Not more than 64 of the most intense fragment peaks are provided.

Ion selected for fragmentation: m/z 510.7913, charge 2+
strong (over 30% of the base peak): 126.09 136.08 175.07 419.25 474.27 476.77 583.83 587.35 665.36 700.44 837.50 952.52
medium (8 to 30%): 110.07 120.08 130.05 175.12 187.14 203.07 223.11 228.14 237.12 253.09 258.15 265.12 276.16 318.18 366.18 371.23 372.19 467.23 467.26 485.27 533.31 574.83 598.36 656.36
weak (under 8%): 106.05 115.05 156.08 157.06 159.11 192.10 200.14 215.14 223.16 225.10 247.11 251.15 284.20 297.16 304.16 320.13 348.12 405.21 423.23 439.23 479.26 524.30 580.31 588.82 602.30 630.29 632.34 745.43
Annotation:
106.05 → y1
120.08 → imm. F
126.09 → imm. K(ac)-NH3
200.14 → a2
228.14 → b2
258.15 → y2-H2O
276.16 → y2
297.16 → b3-H2O
405.21 → y3-H2O
423.23 → y3
467.26 → b4-H2O
485.27 → b4
598.36 → b5
745.43 → b6
Candidate peptides:
1. INSK(ac)IFK(ac)S (tentative, 40%)
Observed mass: 1019.568 Da

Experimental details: Organism: Saccharomyces cerevisiae. The study measures how much alanine is wrongly incorporated into yeast proteins when cells express one of 57 alanine tRNAs with altered anticodons. Each strain carries a single-copy plasmid with one tRNA variant under doxycycline induction, and the proteome is analysed by LC-MS/MS to detect substitutions of the codon-specified amino acid by alanine. Sample details: material: cells; medium: medium lacking leucine and uracil. Proteins were digested with trypsin. Fragmentation was carried out by HCD, with Orbitrap Eclipse as the instrument.